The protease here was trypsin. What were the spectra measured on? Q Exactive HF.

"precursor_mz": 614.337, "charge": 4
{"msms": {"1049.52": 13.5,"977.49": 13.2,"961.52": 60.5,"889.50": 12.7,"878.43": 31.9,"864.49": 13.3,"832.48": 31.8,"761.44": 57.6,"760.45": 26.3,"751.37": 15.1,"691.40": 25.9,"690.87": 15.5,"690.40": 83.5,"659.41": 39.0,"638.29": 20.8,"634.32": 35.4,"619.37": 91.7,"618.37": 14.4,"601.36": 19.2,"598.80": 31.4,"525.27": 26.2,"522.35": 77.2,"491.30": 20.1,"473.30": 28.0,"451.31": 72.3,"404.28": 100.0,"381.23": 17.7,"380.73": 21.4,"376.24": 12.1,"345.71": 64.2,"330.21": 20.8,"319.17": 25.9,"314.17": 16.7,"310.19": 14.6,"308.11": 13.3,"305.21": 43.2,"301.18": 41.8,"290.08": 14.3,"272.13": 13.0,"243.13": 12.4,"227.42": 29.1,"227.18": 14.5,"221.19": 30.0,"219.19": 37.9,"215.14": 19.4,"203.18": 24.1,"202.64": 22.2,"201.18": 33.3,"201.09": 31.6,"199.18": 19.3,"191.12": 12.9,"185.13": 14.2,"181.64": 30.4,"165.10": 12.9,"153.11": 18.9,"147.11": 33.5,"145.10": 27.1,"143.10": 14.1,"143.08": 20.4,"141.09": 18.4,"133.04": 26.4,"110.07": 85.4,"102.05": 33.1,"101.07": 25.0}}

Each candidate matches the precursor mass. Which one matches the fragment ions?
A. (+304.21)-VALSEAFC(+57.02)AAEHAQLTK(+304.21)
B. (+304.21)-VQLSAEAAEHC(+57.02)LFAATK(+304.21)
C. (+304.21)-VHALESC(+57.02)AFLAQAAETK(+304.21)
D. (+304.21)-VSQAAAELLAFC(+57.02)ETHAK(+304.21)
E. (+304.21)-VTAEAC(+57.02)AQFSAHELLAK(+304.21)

Answer D: (+304.21)-VSQAAAELLAFC(+57.02)ETHAK(+304.21). b and y ions with a match: 3 for A, 3 for B, 2 for C, 18 for D and 3 for E.

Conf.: almost certain, 99%
Peak annotations:
451.31: y1
522.35: y2
659.41: y3
330.21: y3^2
760.45: y4
380.73: y4^2
889.50: y5
1049.52: y6
525.27: y6^2
598.80: y7^2
634.32: y8^2
690.87: y9^2
404.28: b1
491.30: b2
619.37: b3
690.40: b4
761.44: b5
832.48: b6
961.52: b7
473.30: b2-H2O
601.36: b3-H2O
143.08: int AA
185.13: int LA
201.09: int AE
215.14: int EL-CO
243.13: int EL
308.11: int FC(+57.02)
101.07: immonium Q
102.05: immonium E
110.07: immonium H
133.04: immonium C(cam)
305.21: whole tag